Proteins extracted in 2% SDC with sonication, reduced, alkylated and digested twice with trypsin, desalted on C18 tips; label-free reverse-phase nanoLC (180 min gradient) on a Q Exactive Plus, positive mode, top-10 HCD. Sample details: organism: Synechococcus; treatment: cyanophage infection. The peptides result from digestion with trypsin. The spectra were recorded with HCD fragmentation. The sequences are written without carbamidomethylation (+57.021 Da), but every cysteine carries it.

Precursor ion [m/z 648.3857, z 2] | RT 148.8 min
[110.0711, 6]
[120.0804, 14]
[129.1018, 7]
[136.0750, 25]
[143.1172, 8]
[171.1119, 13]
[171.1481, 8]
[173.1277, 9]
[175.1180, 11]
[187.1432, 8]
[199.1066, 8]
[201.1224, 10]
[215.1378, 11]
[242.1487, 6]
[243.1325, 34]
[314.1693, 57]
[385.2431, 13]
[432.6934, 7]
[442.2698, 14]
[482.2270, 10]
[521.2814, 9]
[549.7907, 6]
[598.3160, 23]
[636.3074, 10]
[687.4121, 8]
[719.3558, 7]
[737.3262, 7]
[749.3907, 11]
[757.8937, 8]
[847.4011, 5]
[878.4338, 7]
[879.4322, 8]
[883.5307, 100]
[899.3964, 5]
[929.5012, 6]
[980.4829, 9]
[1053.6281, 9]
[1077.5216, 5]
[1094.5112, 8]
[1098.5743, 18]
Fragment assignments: 175.12 y_1 | 687.41 y_6 | 883.53 y_8 | 442.27 y_8(2+) | 1053.63 y_10 | 243.13 b_2 | 314.17 b_3 | 215.14 a_2 | 143.12 internal AV-CO | 171.11 internal AV | 173.13 internal TV-CO | 201.12 internal TV | 242.15 internal QL
Best match: LEAVPVATVQLR [90%]
Precursor mass error: -3.1 ppm
Explained intensity: 53%
Cleavages seen: 5 of 11
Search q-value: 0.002
Precursor neutral mass: 1294.757 Da